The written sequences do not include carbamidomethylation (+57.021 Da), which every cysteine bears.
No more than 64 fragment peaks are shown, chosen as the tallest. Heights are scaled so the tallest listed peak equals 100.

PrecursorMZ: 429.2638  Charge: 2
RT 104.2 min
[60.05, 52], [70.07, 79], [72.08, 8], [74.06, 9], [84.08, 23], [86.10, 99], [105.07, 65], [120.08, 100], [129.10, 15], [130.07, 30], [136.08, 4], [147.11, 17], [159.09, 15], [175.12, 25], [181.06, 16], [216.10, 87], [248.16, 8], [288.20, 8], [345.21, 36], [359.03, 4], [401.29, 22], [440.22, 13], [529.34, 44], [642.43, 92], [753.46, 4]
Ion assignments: y1 175.12, y2 288.20, y3 401.29, y4 529.34, y5 642.43, b2 216.10, y6-17 753.46, a1 60.05, imm L/I 86.10
Matches:
1) SQLQLLR (95%)
Molecular formula: C37H68N12O11; Mass error: -0.0 ppm; Matched intensity: 49%; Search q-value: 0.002; Precursor neutral mass: 856.513 Da

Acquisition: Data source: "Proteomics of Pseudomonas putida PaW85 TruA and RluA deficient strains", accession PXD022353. Species of origin: Pseudomonas putida KT2440. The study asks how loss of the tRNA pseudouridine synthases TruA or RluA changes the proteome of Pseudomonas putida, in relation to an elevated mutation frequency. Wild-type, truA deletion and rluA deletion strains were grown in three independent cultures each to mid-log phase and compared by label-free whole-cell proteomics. Conditions of this sample: strain: PaW85 (KT2440 isogenic); material: whole cells; genotype: wild type; medium: M9 glucose + casamino acids; time: mid-log phase. The protease here was trypsin. Mass spectrometer: LTQ Orbitrap XL.